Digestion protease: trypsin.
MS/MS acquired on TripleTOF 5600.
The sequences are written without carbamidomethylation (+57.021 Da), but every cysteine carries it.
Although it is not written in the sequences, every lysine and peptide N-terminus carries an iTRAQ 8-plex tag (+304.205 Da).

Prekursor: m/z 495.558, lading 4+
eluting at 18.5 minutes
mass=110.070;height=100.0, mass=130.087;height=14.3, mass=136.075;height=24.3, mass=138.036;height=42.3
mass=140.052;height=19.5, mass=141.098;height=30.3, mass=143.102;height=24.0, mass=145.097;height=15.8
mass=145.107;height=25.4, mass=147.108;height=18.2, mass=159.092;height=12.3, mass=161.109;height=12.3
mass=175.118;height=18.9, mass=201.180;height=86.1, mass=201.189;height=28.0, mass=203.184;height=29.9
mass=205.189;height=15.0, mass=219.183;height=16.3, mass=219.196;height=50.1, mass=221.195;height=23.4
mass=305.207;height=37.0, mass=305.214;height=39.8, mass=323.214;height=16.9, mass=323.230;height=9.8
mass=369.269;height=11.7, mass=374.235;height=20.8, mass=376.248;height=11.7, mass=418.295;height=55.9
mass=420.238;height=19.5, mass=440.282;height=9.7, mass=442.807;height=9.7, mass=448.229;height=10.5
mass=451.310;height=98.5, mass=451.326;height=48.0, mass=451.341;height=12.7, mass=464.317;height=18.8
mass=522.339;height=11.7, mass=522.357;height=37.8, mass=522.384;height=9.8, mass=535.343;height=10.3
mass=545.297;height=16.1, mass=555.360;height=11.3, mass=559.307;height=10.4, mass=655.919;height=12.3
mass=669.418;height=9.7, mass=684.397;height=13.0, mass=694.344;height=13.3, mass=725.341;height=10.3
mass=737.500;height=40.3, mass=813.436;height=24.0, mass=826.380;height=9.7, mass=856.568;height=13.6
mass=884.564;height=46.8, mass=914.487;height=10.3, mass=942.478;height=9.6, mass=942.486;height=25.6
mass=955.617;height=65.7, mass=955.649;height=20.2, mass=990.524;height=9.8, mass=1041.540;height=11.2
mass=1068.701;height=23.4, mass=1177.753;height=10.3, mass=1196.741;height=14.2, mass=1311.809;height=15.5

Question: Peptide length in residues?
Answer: 9 residues long.

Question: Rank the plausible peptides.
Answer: KFAIQNFAK
Certainty: very strong, 99%

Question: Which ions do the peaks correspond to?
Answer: tag ion 305.214 | y1 451.326 | y2 522.357 | y3 669.418 | b1 737.500 | a2 856.568 | b2 884.564 | b3 955.617 | b4 1068.701 | b5 1196.741

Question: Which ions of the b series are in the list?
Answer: b1, b2, b3, b4 and b5.

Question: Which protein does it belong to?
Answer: GrpE protein homolog (Ahy_A07g031245, A0A445C3C5), residues 912 to 920; number of other genes with the same peptide: 3.